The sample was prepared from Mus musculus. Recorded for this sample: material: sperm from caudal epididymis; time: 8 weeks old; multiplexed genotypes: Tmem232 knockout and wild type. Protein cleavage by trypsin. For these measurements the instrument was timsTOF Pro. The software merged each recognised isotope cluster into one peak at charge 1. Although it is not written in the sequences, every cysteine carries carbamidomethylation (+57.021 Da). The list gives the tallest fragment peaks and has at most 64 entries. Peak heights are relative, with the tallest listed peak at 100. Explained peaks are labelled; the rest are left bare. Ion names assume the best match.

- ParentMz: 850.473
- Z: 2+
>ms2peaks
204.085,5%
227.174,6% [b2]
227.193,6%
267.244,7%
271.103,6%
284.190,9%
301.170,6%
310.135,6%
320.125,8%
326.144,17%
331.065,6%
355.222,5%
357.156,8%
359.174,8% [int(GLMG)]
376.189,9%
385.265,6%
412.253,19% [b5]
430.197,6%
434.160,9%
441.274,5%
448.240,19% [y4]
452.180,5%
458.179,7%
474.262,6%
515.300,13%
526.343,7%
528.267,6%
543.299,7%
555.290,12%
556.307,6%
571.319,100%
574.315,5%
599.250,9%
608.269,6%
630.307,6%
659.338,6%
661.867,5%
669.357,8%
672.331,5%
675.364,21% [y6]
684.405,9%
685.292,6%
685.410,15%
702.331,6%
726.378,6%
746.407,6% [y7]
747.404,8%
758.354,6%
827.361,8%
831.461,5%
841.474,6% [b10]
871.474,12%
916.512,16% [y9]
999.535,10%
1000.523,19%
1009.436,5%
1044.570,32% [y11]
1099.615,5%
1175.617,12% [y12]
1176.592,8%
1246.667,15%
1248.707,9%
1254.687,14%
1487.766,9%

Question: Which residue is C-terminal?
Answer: K, that is, lysine.

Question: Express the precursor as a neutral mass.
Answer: 1698.931 Da, i.e. (m/z − 1.00728) × 2.

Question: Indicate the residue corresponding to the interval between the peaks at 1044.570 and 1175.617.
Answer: Taking the difference yields 131.047, in agreement with methionine (M), residue mass 131.040.

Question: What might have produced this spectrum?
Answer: ILGAGLMGAGIAQVSVDK (near certain)

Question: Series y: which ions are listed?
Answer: y4, y6, y7, y9, y11 and y12.